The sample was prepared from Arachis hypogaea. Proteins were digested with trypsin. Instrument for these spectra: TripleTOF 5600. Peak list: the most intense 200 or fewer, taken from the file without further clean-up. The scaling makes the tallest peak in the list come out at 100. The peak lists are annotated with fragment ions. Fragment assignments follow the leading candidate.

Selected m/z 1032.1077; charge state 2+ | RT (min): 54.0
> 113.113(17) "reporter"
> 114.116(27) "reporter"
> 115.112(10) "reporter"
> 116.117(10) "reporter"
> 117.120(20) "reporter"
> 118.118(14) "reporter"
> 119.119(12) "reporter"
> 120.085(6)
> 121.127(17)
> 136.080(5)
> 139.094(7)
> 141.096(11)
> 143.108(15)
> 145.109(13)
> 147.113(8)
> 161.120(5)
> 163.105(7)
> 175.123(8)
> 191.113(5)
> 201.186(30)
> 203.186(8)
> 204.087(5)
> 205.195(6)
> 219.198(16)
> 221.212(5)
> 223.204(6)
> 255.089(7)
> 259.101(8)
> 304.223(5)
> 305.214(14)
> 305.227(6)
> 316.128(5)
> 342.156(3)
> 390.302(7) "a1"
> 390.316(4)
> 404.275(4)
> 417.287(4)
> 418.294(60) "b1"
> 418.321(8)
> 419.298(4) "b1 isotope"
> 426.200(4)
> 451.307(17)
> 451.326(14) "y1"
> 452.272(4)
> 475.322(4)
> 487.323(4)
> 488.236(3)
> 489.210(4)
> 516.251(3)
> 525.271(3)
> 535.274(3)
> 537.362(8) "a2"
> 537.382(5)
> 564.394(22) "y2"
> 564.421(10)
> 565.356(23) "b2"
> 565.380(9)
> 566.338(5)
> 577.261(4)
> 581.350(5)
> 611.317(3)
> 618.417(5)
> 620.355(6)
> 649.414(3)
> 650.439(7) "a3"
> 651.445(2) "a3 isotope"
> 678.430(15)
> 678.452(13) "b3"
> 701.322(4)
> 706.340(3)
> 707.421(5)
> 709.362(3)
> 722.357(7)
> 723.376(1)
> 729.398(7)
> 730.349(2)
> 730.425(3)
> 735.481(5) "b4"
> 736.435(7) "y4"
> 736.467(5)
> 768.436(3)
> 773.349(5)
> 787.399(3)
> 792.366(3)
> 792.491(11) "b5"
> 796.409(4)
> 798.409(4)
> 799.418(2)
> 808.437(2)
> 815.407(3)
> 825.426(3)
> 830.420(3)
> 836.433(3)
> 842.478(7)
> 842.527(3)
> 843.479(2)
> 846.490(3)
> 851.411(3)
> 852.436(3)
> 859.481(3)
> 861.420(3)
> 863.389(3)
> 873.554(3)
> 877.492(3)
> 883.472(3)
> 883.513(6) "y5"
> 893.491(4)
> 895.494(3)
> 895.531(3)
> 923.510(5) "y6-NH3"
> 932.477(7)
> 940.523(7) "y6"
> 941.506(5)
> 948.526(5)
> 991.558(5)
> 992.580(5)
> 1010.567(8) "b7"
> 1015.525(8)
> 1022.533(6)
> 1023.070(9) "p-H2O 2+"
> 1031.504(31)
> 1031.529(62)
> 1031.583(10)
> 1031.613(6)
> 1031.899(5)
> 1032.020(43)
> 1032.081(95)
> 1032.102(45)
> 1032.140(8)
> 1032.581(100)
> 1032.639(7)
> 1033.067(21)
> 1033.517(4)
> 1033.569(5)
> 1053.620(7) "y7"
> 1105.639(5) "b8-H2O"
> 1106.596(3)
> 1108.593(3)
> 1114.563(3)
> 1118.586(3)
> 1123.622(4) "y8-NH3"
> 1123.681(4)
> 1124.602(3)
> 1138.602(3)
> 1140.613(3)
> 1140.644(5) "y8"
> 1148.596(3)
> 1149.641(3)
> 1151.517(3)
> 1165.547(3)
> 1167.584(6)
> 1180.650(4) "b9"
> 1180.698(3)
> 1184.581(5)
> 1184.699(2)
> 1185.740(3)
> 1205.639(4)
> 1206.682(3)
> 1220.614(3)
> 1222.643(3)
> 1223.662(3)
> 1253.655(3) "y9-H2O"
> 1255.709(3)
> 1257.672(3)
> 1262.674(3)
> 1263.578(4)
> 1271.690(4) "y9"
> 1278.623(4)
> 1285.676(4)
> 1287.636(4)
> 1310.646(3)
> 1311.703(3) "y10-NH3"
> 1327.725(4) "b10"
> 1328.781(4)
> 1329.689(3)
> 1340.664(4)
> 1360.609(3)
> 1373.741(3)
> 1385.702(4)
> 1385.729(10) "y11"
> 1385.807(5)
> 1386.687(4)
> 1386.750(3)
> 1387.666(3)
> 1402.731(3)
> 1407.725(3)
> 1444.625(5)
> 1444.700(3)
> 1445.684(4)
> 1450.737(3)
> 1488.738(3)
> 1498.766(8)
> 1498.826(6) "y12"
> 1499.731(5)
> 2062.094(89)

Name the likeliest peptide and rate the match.
1) (+304.21)-LFLGGMSLGFGDLK(+304.21), firm, 99%

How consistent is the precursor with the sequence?
Theoretical m/z = 1032.0946, thus error = +12.7 ppm.